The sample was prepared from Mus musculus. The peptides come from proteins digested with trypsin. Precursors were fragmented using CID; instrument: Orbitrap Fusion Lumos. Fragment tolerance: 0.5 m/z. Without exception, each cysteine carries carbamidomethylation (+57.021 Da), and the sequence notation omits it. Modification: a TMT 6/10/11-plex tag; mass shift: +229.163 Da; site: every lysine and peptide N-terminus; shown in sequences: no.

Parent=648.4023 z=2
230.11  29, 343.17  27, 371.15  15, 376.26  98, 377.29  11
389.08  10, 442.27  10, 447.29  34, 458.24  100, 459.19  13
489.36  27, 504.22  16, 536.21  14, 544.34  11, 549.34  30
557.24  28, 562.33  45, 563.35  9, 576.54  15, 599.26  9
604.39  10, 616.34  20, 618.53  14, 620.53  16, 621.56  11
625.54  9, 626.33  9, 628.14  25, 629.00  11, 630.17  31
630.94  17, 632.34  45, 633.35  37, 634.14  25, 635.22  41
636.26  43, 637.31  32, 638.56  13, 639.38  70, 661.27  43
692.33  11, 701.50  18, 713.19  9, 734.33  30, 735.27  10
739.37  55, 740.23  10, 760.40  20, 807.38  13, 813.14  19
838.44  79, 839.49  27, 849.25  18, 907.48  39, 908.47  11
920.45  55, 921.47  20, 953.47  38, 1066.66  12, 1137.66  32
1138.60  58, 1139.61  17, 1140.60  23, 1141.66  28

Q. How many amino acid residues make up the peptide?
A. Number of residues: 7.

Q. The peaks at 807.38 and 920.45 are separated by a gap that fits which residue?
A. Gap 113.07: leucine or isoleucine (L/I), residue mass 113.08.

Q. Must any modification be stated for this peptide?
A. Negative.

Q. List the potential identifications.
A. LDVSYIK
Reliability: very likely
Close rivals: -

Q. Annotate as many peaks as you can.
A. y1 376.26, y2 489.36, y4 739.37, y5 838.44, y6 953.47, b1 343.17, b2 458.24, b3 557.24, b5 807.38, b6 920.45, b4-H2O 626.33, a4 616.34, prec-H2O++ 639.38, y1 isotope 377.29, b2 isotope 459.19, y4 isotope 740.23, y5 isotope 839.49, b6 isotope 921.47

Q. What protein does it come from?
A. Tyrosine-protein phosphatase non-receptor type 13 (Ptpn13, Q64512), residues 731 to 737.

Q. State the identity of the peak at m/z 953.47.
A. m/z 953.47 is y6: the last 6 residues (DVSYIK), charge 1+.

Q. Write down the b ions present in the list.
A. b1, b2, b3, b5 and b6.